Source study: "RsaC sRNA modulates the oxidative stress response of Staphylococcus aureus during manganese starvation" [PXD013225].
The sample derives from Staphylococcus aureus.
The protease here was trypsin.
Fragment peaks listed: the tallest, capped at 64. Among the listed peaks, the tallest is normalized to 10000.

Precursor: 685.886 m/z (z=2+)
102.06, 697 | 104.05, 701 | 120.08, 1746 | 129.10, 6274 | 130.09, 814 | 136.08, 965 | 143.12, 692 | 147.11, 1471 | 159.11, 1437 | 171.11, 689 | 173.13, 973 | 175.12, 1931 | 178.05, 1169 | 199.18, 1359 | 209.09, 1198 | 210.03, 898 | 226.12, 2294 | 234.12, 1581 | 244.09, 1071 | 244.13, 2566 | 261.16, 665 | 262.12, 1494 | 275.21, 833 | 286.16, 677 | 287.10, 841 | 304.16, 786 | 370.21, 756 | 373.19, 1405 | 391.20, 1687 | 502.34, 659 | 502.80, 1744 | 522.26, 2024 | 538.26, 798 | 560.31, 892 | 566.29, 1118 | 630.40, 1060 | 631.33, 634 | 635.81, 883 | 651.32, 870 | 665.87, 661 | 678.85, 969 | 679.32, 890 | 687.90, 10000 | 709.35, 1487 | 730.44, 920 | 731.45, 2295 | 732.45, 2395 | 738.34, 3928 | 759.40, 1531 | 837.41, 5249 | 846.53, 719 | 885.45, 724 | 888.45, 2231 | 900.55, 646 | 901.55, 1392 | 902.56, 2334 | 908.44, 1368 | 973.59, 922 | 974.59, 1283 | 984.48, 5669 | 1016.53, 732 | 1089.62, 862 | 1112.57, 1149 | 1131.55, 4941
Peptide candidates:
* LGNDAGITGAAGLIK [0.90]
Calculated mass: 1369.7565 Da
Explained intensity: 11%
Stretches of unproven order: L1-G2, N3-A5, G6-I7, T8-I14
What each peak is:
129.10 → y(1)-H2O
130.09 → y(1)-NH3
143.12 → a(2)
147.11 → y(1)
171.11 → b(2)
730.44 → y(8)
900.55 → y(10)